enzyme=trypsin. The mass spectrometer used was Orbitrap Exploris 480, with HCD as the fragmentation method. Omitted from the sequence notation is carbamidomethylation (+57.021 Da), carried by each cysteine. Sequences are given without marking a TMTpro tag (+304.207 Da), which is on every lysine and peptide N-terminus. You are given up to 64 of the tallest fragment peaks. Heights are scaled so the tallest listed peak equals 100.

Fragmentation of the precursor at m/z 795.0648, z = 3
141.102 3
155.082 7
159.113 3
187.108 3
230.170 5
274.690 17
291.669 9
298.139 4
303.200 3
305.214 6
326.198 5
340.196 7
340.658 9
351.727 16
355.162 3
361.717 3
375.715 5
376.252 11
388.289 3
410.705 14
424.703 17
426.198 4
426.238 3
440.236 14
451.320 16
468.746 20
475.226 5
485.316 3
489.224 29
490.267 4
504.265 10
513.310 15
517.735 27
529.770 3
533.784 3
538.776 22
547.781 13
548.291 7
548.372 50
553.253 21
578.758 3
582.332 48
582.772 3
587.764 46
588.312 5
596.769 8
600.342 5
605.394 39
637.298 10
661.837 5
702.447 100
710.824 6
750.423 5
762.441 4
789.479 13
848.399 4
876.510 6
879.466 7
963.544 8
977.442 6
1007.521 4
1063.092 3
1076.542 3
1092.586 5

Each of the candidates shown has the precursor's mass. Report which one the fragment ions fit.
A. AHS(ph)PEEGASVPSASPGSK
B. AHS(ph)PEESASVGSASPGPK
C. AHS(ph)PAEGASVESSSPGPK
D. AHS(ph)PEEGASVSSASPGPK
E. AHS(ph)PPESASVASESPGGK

C.

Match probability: 0.99
Peaks accounted for: 155.08 [int PG] | 159.11 [int SV-CO] | 187.11 [int SV] | 274.69 [y2^2] | 291.67 [b3-H3PO4^2] | 298.14 [int PAE] | 303.20 [y3^2] | 305.21 [tag ion] | 340.20 [b4-H3PO4^2] | 340.66 [b3^2] | 351.73 [y4^2] | 355.16 [int PAEG] | 375.72 [b5-H3PO4^2] | 376.25 [b1] | 424.70 [b5^2] | 426.20 [int PAEGA] | 440.24 [b6-H3PO4^2] | 451.32 [y1] | 468.75 [b7-H3PO4^2] | 485.32 [a2] | 489.22 [b6^2] | 504.27 [b8-H3PO4^2] | 513.31 [b2] | 517.74 [b7^2] | 547.78 [b9-H3PO4^2] | 548.37 [y2] | 553.25 [b8^2] | 582.33 [b3-H3PO4] | 587.76 [b9-H2O^2] | 596.77 [b9^2] | 605.39 [y3] | 637.30 [b10-H2O^2] | 661.84 [b11-H3PO4^2] | 702.45 [y4] | 710.82 [b11^2] | 750.42 [b5-H3PO4] | 789.48 [y5] | 848.40 [b5] | 876.51 [y6] | 879.47 [b6-H3PO4] | 963.54 [y7] | 977.44 [b6] | 1007.52 [b8-H3PO4] | 1092.59 [y8]